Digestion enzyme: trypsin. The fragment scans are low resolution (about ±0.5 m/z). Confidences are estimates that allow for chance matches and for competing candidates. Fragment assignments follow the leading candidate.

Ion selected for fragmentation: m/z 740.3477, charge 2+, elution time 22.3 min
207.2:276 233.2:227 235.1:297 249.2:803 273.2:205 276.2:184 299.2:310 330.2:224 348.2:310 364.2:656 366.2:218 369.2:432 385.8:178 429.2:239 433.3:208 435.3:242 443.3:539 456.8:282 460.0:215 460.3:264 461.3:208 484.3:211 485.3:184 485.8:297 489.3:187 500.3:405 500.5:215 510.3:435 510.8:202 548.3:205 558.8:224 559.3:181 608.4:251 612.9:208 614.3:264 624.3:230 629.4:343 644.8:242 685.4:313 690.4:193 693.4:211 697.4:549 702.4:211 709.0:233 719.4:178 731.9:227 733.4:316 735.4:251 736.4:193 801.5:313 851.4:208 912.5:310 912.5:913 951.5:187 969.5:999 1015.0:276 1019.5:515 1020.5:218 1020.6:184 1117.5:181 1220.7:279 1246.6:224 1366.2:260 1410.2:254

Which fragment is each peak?
500.3 (y(4)); 629.4 (y(5)); 912.5 (y(7)); 456.8 (y(7)²⁺); 969.5 (y(8)); 558.8 (y(9)²⁺); 235.1 (b(2)); 364.2 (b(3)); 851.4 (b(7)); 951.5 (y(8)-H2O); 207.2 (a(2))

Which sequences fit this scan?
SFEFGPWEDIPR
Match confidence: 0.99

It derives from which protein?
Dolichyl-diphosphooligosaccharide--protein glycosyltransferase subunit 1 (OST1, P41543), residues 202 to 213.